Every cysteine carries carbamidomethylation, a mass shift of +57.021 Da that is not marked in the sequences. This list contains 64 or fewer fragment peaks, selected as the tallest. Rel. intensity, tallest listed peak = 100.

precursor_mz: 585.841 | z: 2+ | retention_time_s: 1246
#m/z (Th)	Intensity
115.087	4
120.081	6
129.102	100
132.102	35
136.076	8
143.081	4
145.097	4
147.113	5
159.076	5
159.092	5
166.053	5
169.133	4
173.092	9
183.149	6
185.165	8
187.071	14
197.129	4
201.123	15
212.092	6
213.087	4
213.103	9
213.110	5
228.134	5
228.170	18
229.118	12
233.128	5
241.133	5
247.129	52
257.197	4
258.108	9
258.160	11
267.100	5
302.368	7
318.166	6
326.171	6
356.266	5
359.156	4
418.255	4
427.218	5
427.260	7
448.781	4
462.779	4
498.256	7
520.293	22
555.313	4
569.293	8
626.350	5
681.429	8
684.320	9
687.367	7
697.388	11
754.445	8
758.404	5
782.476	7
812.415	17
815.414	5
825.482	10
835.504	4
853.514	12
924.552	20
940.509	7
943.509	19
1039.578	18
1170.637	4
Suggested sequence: VKKPDLTAADL
Probability: 99%
Not ruled out: -
Modifications: none; Calculated monoisotopic mass: 1169.6656 Da; Bond coverage: 7 of 10; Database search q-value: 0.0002; Precursor neutral mass: 1169.667 Da; Order not fixed by the main ion series: V1-K2, P4-L6
Assigned peaks: 132.102 y1; 228.170 b2; 229.118 y2-H2O; 247.129 y2; 258.108 AAD internal; 318.166 y3; 326.171 PDL internal; 356.266 b3; 359.156 TAAD internal; 418.255 b8-H2O++; 427.218 PDLT internal; 427.260 b8++; 462.779 b9++; 498.256 PDLTA internal; 520.293 b10++; 569.293 PDLTAA internal; 681.429 b6; 782.476 b7; 815.414 y8; 835.504 b8-H2O; 853.514 b8; 924.552 b9; 943.509 y9; 1039.578 b10

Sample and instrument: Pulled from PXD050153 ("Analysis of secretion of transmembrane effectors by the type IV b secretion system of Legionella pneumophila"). This one is from Legionella pneumophila. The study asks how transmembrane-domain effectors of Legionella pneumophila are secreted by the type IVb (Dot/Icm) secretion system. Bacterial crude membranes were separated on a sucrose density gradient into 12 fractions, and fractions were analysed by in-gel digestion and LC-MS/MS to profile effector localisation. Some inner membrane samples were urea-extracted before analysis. The peptides come from proteins digested with trypsin. Spectra were recorded on Q Exactive using HCD fragmentation.